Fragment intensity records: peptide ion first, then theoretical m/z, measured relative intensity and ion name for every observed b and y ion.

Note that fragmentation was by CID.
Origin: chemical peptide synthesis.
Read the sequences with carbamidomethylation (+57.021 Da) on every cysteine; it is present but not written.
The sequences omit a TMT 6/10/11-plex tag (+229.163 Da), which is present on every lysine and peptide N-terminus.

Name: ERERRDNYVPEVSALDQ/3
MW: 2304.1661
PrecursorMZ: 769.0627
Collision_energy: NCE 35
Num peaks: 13
536.296 43 b6²⁺
632.325 14 y6
644.357 57 b3
724.384 100 b9²⁺
753.365 14 y13²⁺
837.431 57 b11²⁺
858.420 14 y8
886.966 29 b12²⁺
957.489 29 y9
966.000 57 b14²⁺
1022.542 57 b15²⁺
1071.586 14 b6
1080.056 29 b16²⁺

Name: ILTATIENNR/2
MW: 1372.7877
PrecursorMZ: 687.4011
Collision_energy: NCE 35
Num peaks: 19
289.162 3 y2
323.169 2 y5²⁺
343.254 59 b1
403.205 38 y3
456.338 39 b2
516.278 1 y9²⁺
532.247 9 y4
557.386 26 b3
628.423 25 b4
645.331 13 y5
729.471 29 b5
746.379 22 y6
817.416 32 y7
842.555 15 b6
918.464 60 y8
971.597 47 b7
1031.548 100 y9
1085.640 7 b8
1199.683 11 b9

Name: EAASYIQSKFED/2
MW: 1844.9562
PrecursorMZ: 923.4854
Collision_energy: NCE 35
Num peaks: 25
359.213 37 b1
430.250 54 b2
501.287 44 b3
548.298 1 y7²⁺
588.319 43 b4
629.829 7 y8²⁺
673.346 3 y9²⁺
708.864 2 y10²⁺
718.911 52 b9²⁺
744.383 9 y11²⁺
751.382 59 b5
767.414 25 y4
792.445 100 b10²⁺
854.446 61 y5
856.967 99 b11²⁺
864.466 74 b6
982.504 34 y6
992.525 39 b7
1079.557 16 b8
1095.588 45 y7
1258.652 26 y8
1345.684 40 y9
1416.721 21 y10
1436.815 1 b9
1487.758 32 y11

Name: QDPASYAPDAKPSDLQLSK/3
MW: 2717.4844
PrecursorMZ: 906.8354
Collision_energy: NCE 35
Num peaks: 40
358.229 10 b1
376.276 7 y1
463.308 9 y2
473.256 75 b2
558.827 2 y8²⁺
570.308 3 b3
576.392 8 y3
641.346 6 b4
704.450 4 y4
728.378 10 b5
737.456 8 y9²⁺
772.974 100 y10²⁺
801.930 61 b11²⁺
817.534 43 y5
830.488 2 y11²⁺
850.456 2 b12²⁺
879.014 23 y12²⁺
891.441 9 b6
893.972 1 b13²⁺
914.533 4 y13²⁺
932.561 3 y6
951.486 38 b14²⁺
962.478 17 b7
996.064 7 y14²⁺
1008.028 3 b15²⁺
1019.593 2 y7
1039.580 5 y15²⁺
1072.057 5 b16²⁺
1075.099 2 y16²⁺
1116.646 45 y8
1123.625 91 y17²⁺
1128.599 7 b17²⁺
1172.115 4 b18²⁺
1174.558 48 b9
1181.139 13 y18²⁺
1245.595 11 b10
1473.904 2 y9
1544.941 4 y10
1602.853 2 b11
1757.021 4 y12

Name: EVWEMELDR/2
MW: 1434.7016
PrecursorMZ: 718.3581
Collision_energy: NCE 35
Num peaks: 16
332.160 1 y5²⁺
359.213 39 b1
403.230 22 y3
458.281 28 b2
489.721 9 y7²⁺
539.255 1 y8²⁺
644.361 21 b3
663.313 57 y5
773.403 66 b4
792.356 12 y6
904.444 27 b5
978.435 34 y7
1033.486 60 b6
1077.503 46 y8
1146.570 19 b7
1261.597 100 b8

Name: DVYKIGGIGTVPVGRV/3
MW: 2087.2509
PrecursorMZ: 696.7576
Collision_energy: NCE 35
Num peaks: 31
331.209 5 y3
345.197 35 b1
392.737 12 y8²⁺
430.277 2 y4
444.266 16 b2
482.797 72 b4²⁺
506.301 2 y11²⁺
527.330 60 y5
539.339 72 b5²⁺
567.850 44 b6²⁺
596.361 95 b7²⁺
607.329 12 b3
626.398 9 y6
652.903 93 b8²⁺
681.413 56 b9²⁺
727.446 12 y7
731.937 100 b10²⁺
741.472 26 y13²⁺
781.471 60 b11²⁺
784.468 65 y8
823.004 35 y14²⁺
829.998 5 b12²⁺
872.538 88 y15²⁺
879.532 21 b13²⁺
897.552 12 y9
908.043 21 b14²⁺
954.573 21 y10
964.587 7 b4
1011.595 53 y11
1124.679 19 y12
1191.714 2 b7

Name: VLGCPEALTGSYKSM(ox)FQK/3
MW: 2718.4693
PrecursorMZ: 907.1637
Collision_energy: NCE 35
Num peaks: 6
659.375 100 b4
885.470 100 y5
918.010 50 y12²⁺
1108.578 50 b16²⁺
1139.584 50 y16²⁺
1196.126 100 y17²⁺

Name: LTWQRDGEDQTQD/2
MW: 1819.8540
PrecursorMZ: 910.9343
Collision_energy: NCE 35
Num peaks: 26
343.254 1 b1
444.302 8 b2
491.210 13 y4
515.288 12 b6²⁺
543.798 3 b7²⁺
596.247 2 y10²⁺
606.237 3 y5
608.320 11 b8²⁺
630.381 9 b3
665.833 100 b9²⁺
689.287 9 y11²⁺
729.862 14 b10²⁺
735.279 6 y6
758.440 15 b4
780.386 15 b11²⁺
792.301 6 y7
844.416 50 b12²⁺
1029.568 26 b6
1063.429 4 y9
1086.589 3 b7
1191.487 3 y10
1215.632 5 b8
1330.659 17 b9
1377.567 7 y11
1458.718 2 b10
1559.765 1 b11

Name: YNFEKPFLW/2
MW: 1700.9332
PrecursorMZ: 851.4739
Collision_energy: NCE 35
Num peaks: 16
318.181 3 y2
393.234 9 b1
507.276 9 b2
562.302 10 y4
570.826 34 b5²⁺
619.353 8 b6²⁺
654.345 9 b3
655.361 4 y8²⁺
692.887 100 b7²⁺
749.429 86 b8²⁺
783.387 29 b4
919.560 23 y5
1048.603 9 y6
1140.645 27 b5
1195.671 7 y7
1309.714 10 y8

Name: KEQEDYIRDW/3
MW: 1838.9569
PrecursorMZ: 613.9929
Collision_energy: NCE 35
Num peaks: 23
205.097 1 y1
294.218 3 b1²⁺
320.124 3 y2
358.739 19 b2²⁺
422.768 5 b3²⁺
476.225 5 y3
487.290 19 b4²⁺
498.725 8 y7²⁺
544.803 100 b5²⁺
562.754 9 y8²⁺
587.428 9 b1
589.309 9 y4
626.335 26 b6²⁺
627.275 5 y9²⁺
682.877 18 b7²⁺
716.471 1 b2
752.373 41 y5
760.927 1 b8²⁺
818.441 8 b9²⁺
844.529 15 b3
867.400 4 y6
996.442 3 y7
1124.501 3 y8